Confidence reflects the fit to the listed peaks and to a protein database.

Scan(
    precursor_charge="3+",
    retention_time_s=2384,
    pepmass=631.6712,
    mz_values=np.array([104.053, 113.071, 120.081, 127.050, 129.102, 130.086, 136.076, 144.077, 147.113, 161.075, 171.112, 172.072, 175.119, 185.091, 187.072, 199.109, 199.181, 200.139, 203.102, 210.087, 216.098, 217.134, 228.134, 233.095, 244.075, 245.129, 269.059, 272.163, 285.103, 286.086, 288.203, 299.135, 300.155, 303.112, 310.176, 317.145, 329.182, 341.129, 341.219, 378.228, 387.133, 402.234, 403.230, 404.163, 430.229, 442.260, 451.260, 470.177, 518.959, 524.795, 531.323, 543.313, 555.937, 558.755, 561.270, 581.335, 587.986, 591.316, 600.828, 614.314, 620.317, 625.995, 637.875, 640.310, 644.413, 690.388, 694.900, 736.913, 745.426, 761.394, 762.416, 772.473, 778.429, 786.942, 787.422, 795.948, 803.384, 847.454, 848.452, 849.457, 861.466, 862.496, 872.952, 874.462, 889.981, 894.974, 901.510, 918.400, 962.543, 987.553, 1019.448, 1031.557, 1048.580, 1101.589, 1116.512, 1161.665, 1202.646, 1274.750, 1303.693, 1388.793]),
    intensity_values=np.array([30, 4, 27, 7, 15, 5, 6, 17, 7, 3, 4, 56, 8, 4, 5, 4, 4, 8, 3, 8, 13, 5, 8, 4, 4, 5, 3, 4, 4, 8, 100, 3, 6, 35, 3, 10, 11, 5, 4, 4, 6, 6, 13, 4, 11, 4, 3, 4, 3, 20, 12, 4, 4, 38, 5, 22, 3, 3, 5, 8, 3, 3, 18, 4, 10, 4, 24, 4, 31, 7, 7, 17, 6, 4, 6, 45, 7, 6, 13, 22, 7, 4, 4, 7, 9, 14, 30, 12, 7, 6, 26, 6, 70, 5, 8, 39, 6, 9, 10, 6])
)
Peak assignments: 175.119: y1 | 288.203: y2 | 403.230: y3 | 531.323: y4 | 644.413: y5 | 772.473: y6 | 901.510: y7 | 451.260: y7(2+) | 1048.580: y8 | 524.795: y8(2+) | 1161.665: y9 | 581.335: y9(2+) | 1274.750: y10 | 637.875: y10(2+) | 1388.793: y11 | 694.900: y11(2+) | 745.426: y12(2+) | 795.948: y13(2+) | 861.466: y14(2+) | 889.981: y15(2+) | 172.072: b2 | 303.112: b3 | 404.163: b4 | 378.228: y6-17(2+) | 442.260: y7-18(2+) | 1031.557: y8-17 | 736.913: y12-17(2+) | 786.942: y13-18(2+) | 285.103: b3-18 | 286.086: b3-17 | 387.133: b4-17 | 144.077: a2 | 625.995: p-17(3+) | 185.091: internal-TT-18 | 200.139: internal-NL-28 | 203.102: internal-TT | 216.098: internal-TN | 228.134: internal-NL | 233.095: internal-MT | 299.135: internal-TTN-18 | 317.145: internal-TTN | 329.182: internal-TNL | 341.219: internal-NLL | 430.229: internal-TTNL | 104.053: imm M | 120.081: imm F
ID: NGMTTNLLFEQLKDIR (prob. 0.99)
Modified residues: none | Formula: C82H137N23O26S | Calculated mass: 1891.9826 Da | Precursor mass error: +4.8 ppm | Protein: Tryptophan synthase alpha chain (trpA, F0RA56) | Location: 70-85

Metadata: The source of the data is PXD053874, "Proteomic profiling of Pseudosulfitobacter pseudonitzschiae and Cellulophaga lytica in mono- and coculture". Species in the dataset: Cellulophaga lytica and Pseudosulfitobacter pseudonitzschiae. Recorded for this sample: material: cells from agar colonies; medium: RMAR agar (1.2% agar). Protease for the digest: trypsin. The mass spectrometer used was Orbitrap Exploris 480, with HCD as the fragmentation method.